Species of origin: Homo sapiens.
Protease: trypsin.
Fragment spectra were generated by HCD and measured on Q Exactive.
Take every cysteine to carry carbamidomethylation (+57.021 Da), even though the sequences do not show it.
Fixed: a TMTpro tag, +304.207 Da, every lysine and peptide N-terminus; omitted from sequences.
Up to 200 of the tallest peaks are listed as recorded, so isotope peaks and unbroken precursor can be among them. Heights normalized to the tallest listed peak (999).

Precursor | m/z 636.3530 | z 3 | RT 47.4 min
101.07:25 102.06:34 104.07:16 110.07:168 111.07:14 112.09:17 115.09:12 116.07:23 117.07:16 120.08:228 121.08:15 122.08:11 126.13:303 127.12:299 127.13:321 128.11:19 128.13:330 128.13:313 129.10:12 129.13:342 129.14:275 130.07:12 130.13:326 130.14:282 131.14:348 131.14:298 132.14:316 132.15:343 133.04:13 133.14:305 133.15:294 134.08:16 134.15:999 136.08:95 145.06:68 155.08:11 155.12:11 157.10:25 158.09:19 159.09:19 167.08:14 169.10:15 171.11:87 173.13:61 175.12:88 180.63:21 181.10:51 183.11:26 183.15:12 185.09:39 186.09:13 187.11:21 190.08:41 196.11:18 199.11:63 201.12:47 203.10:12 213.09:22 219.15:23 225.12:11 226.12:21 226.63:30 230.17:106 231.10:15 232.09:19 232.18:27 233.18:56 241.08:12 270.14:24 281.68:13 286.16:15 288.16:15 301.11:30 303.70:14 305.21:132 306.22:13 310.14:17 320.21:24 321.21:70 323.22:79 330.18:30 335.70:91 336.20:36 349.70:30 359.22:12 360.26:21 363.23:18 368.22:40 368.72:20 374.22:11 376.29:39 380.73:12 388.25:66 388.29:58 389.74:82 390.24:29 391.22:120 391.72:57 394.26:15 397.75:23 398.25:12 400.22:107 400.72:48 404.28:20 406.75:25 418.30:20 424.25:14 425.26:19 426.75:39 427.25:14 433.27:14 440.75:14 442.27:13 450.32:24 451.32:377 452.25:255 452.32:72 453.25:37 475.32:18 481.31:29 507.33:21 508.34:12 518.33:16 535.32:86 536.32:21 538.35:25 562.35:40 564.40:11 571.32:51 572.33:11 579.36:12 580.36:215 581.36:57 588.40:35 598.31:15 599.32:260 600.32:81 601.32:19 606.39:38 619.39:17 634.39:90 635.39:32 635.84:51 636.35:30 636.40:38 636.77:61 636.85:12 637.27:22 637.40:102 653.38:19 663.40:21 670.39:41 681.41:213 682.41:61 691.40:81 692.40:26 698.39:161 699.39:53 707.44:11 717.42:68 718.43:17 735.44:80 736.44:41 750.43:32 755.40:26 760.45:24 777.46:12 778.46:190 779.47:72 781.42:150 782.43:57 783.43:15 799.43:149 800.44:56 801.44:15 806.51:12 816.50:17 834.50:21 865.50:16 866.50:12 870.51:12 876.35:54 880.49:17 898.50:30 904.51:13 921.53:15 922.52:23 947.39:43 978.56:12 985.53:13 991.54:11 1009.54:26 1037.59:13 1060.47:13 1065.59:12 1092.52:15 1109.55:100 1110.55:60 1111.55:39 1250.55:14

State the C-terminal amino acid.
That is lysine (K).

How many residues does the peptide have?
12 residues.

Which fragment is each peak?
y1 at 451.32, y2 at 580.36, y3 at 681.41, y4 at 778.46, y4 2+ at 389.74, y5 at 865.50, y6 at 922.52, y7 at 1009.54, b1 at 452.25, b2 at 599.32, b3 at 698.39, b4 at 799.43, b5 at 898.50, b6 at 985.53, y2-H2O at 562.35, y2-H2O 2+ at 281.68, y3-H2O at 663.40, y4-H2O at 760.45, y4-H2O 2+ at 380.73, y6-H2O at 904.51, y7-H2O at 991.54, b2-CH4SO at 535.32, b3-CH4SO at 634.39, b4-CH4SO at 735.44, b4-H2O at 781.42, b5-CH4SO at 834.50, b5-H2O at 880.49, b6-CH4SO at 921.53, b7-CH4SO at 978.56, b8-CH4SO at 1065.59, a2 at 571.32, a3 at 670.39, a5 at 870.51, int SG-CO at 117.07, int SG at 145.06, int SP-CO at 157.10, int SP-H2O at 167.08, int VS-H2O at 169.10, int PT-CO at 171.11, int VT-CO at 173.13, int PT-H2O at 181.10, int VT-H2O at 183.11, int SP at 185.09, int VS at 187.11, int PT at 199.11, int VT at 201.12, int TE-CO at 203.10, int TE-H2O at 213.09, int TE at 231.10, int SGS at 232.09, int TVS-H2O at 270.14, int TVS at 288.16, immonium E at 102.06, immonium F at 120.08, cleaved tag at 305.21, reporter ion at 126.13, reporter ion at 127.12, reporter ion at 127.13, reporter ion at 128.13, reporter ion at 128.13, reporter ion at 129.13, reporter ion at 129.14, reporter ion at 130.13, reporter ion at 130.14, reporter ion at 131.14, reporter ion at 131.14, reporter ion at 132.14, reporter ion at 132.15, reporter ion at 133.14, reporter ion at 133.15, reporter ion at 134.15, immonium F isotope at 121.08, cleaved tag isotope at 306.22, y4 2+ isotope at 390.24, y1 isotope at 452.32, b1 isotope at 453.25, b2-CH4SO isotope at 536.32, a2 isotope at 572.33, y2 isotope at 581.36, b2 isotope at 600.32, b3-CH4SO isotope at 635.39, y3 isotope at 682.41, b3 isotope at 699.39, b4-CH4SO isotope at 736.44, y4 isotope at 779.47, b4-H2O isotope at 782.43, b4-H2O 2nd isotope at 783.43, b4 isotope at 800.44, b4 2nd isotope at 801.44, y5 isotope at 866.50

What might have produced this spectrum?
{"M[Oxidation]FVTVSGSPTEK": "near certain"}